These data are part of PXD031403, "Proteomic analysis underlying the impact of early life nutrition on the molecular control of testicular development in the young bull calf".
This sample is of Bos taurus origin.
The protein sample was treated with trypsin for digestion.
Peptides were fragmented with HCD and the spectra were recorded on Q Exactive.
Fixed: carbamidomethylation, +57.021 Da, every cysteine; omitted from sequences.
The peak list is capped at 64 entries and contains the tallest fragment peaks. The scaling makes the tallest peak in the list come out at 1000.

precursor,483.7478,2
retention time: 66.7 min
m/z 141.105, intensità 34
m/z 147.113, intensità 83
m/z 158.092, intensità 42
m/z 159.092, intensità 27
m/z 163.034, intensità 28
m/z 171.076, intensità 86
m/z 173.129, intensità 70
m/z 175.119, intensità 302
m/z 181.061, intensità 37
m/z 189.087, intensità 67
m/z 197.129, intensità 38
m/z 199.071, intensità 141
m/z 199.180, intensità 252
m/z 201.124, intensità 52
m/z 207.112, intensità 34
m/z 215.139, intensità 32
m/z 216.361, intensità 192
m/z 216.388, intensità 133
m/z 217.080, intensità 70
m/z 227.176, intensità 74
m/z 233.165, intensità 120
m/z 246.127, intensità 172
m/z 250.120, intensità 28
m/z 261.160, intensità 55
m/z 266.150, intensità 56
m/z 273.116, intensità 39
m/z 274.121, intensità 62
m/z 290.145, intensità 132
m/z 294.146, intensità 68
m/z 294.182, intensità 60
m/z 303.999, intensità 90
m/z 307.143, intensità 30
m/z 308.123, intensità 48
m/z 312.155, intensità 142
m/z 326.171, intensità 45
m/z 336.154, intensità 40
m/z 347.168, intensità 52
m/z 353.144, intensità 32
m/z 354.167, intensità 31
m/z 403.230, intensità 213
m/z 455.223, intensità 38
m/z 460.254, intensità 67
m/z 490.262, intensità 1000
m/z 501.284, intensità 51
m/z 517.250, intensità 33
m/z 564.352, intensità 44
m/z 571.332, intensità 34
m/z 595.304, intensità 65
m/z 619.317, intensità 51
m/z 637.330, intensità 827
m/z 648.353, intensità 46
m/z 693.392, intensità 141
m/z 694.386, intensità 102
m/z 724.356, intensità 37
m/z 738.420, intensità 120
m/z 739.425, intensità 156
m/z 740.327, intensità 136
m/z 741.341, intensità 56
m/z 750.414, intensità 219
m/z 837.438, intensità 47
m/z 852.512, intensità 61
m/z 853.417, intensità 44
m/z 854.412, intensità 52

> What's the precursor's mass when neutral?
Computed: 965.481 Da. Method: (m/z − 1.00728) × 2.

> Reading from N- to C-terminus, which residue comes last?
R, that is, arginine.

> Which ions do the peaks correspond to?
y(1) at 175.119, y(2) at 290.145, y(3) at 403.230, y(4) at 490.262, y(5) at 637.330, y(6) at 750.414, y(7) at 837.438, b(2) at 217.080, y(1)-NH3 at 158.092, y(2)-NH3 at 273.116, y(5)-H2O at 619.317, b(2)-H2O at 199.071, b(3)-H2O at 312.155, a(2) at 189.087, SL-CO internal at 173.129, SL internal at 201.124, LF-CO internal at 233.165, LF internal at 261.160

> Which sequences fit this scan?
ESLFSLDR (0.99)

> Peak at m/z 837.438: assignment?
m/z 837.438 = y(7); the last 7 residues (SLFSLDR), charge 1+.

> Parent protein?
4a-hydroxytetrahydrobiopterin dehydratase (TXNDC15, A0AAA9TYR8), residues 171 to 178.